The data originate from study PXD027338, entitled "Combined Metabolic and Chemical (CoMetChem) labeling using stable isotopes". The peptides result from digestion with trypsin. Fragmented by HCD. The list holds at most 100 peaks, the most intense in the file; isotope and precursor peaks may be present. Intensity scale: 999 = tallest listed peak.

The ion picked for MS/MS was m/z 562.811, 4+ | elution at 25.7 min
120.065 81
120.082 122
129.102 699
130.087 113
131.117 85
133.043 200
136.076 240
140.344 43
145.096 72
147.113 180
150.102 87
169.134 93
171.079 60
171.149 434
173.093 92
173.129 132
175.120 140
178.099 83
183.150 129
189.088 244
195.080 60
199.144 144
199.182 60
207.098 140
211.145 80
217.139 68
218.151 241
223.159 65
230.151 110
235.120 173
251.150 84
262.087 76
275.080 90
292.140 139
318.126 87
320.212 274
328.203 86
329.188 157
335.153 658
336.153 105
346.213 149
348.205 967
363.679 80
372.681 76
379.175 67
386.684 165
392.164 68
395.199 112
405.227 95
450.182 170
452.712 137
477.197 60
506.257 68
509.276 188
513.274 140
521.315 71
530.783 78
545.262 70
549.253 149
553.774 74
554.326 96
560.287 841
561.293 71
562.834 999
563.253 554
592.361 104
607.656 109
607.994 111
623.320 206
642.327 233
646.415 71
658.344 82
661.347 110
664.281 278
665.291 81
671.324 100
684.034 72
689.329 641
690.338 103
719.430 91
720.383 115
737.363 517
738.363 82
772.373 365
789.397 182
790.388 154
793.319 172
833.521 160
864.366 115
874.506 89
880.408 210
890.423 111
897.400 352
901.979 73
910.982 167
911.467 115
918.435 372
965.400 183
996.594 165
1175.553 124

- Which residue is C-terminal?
  R, arginine.

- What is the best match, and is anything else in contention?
  VVTKPGHIIKPITAEDVDC[Carbamidomethyl]R
How sure: 99%

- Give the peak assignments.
  - imm. C(cam), 133.043
- a2, 171.149
- y1, 175.120
- b2, 199.144
- y2-NH3, 318.126
- y2, 335.153
- y2 isotope, 336.153
- y3, 450.182
- y4, 549.253
- y16^3+, 607.656
- y16^3+ isotope, 607.994
- y5, 664.281
- y18^3+, 684.034
- b7, 719.430
- y6, 793.319
- y7, 864.366
- y16-H2O^2+, 901.979
- y16^2+, 910.982
- y8, 965.400
- y10, 1175.553

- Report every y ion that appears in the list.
  y1, y2, y3, y4, y5, y6, y7, y8, y10, y16 and y18.